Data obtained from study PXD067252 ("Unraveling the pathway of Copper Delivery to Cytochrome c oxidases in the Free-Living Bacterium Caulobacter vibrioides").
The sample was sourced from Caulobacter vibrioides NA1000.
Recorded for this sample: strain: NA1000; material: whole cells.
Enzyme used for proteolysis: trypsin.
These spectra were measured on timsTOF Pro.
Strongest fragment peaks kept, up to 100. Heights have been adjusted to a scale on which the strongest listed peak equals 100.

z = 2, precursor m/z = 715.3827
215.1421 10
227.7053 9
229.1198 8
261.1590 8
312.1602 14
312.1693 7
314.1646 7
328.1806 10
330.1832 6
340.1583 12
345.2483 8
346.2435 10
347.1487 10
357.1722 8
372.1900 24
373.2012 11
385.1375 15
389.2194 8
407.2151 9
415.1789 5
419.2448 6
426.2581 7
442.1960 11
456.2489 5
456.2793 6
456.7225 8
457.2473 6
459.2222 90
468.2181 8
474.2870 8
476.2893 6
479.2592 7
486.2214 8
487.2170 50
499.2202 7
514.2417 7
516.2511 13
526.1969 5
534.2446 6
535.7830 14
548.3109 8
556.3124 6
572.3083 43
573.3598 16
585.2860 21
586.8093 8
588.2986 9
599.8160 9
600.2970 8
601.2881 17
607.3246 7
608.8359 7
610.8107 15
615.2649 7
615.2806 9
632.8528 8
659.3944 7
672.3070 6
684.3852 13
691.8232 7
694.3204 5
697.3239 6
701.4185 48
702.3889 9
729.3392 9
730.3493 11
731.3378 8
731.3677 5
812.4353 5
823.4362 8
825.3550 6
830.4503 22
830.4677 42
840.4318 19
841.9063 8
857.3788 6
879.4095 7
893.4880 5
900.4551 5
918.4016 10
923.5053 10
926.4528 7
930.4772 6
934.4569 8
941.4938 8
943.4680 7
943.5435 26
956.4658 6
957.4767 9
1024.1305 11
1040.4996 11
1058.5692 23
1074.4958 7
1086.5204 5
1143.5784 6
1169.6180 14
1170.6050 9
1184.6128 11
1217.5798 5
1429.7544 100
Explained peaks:
345.2483	y3
474.2870	y4
573.3598	y5
701.4185	y6
830.4677	y7
943.5435	y8
487.2170	b4
600.2970	b5
729.3392	b6
956.4658	b8
456.2793	y4-H2O
684.3852	y6-NH3
812.4353	y7-H2O
407.2151	y7-NH3²⁺
1169.6180	y10-H2O
1170.6050	y10-NH3
372.1900	b3-H2O
215.1421	a2
459.2222	a4
572.3083	a5
1429.7544	p
486.2214	internal EQVE
Top hit: EIFN(-nh3)LEQVEVVK
Confidence in the match: 75%
Lower-ranked matches: other, probability 25%